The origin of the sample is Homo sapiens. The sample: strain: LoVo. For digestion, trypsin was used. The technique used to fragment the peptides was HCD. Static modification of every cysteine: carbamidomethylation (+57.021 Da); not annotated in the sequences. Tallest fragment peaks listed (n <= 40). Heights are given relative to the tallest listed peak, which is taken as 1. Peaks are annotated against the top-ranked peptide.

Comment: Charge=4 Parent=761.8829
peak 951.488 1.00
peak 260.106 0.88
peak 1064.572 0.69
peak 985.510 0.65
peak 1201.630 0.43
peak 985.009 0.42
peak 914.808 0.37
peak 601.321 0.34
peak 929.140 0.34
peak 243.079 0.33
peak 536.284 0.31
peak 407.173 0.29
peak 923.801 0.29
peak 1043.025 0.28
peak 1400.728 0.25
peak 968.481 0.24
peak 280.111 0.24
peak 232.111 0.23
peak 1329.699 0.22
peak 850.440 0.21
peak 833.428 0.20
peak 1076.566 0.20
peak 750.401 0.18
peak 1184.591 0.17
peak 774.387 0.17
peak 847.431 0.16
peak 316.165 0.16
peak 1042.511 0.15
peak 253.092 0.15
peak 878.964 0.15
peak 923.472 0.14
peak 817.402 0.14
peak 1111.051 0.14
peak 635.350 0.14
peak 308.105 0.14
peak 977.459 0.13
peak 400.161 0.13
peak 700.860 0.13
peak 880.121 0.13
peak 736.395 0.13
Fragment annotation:
536.284  y4
635.350  y5 +V
736.395  y6 +T
850.440  y7 +N
951.488  y8 +T
1064.572  y9 +L
1201.630  y10 +H
601.321  y10 2+
1329.699  y11 +Q
1400.728  y12 +A
700.860  y12 2+
750.401  y13 2+ +V
878.964  y16 2+ +SAV
985.009  y18 2+ +PD
1042.511  y19 2+ +D
1111.051  y20 2+ +H
1184.591  y21 2+ +F
880.121  y23 3+ +VK(+43.01)
929.140  y24 3+ +F
260.106  b2 +VC
407.173  b3 +F
232.111  a2
253.092  internal-HD
280.111  internal-CF-CO
308.105  internal-CF
400.161  internal-FHD
985.510  y18 2+ isotope
Top candidate: VCFVK(+43.01)FHDPDSAVVAQHLTNTVFVDR
How sure: 0.60
Competing matches: (+43.01)-VCFVKFHDPDSAVVAQHLTNTVFVDR [0.40]
Observed mass: 3043.502 Da